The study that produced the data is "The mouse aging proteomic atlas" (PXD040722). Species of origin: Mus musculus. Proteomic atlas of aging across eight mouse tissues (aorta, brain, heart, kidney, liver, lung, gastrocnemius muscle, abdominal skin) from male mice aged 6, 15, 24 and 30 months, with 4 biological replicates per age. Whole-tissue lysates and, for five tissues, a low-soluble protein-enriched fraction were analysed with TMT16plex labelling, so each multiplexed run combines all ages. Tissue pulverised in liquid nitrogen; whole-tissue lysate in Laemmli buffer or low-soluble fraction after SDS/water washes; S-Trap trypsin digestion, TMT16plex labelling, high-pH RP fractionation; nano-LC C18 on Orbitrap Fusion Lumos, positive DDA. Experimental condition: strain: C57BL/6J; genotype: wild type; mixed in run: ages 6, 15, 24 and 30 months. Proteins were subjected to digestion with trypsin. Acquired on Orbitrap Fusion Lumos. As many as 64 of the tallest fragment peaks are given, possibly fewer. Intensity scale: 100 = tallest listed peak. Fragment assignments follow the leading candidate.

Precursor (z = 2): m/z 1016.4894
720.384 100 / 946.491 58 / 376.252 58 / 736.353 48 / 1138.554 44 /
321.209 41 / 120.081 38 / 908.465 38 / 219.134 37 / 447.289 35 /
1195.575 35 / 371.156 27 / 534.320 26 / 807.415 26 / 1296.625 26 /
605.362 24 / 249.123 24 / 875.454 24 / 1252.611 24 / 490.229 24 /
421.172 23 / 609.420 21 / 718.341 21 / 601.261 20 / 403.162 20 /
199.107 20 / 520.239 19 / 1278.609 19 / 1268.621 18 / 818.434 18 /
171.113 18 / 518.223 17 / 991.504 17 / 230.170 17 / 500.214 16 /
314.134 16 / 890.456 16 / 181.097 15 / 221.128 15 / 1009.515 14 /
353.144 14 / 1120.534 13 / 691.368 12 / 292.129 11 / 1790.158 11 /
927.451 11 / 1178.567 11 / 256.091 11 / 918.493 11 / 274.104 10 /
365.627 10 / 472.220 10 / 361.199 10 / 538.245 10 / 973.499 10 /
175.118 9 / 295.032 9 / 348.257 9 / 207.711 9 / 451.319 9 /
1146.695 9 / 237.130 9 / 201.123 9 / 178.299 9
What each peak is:
219.13: y2+ +TV
736.35: y7+
376.25: b1+ +[TMTpro]-A
447.29: b2+ +A
534.32: b3+ +S
605.36: b4+ +A
720.38: b5+ +D
807.42: b6+ +S
908.47: b7+ +T
1009.52: b8+ +T
1138.55: b9+ +E
1195.58: b10+ +G
1296.63: b11+ +T
201.12: y2-H2O+
520.24: y5-H2O+
718.34: y7-H2O+
890.46: b7-H2O+
991.50: b8-H2O+
1120.53: b9-H2O+
1278.61: b11-H2O+
348.26: a1+
1268.62: a11+
171.11: internal TP-CO
181.10: internal TP-H2O
199.11: internal TP
221.13: internal FT-CO
249.12: internal FT
256.09: internal SAD-H2O
274.10: internal SAD
314.13: internal PTD
371.16: internal PTDG
421.17: internal TDGF
518.22: internal PTDGF
120.08: imm(F)
Peptide: [TMTpro]-AASADSTTEGTPTDGFTV
How sure: firm
PTMs: a TMTpro tag on the N-terminus
Monoisotopic mass: 2030.9605 Da
Explained intensity: 65%
Bond coverage: 12 of 17
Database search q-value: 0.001
Protein match: Core histone macro-H2A.1 (Macroh2a1, Q9QZQ8)
Precursor neutral mass: 2030.964 Da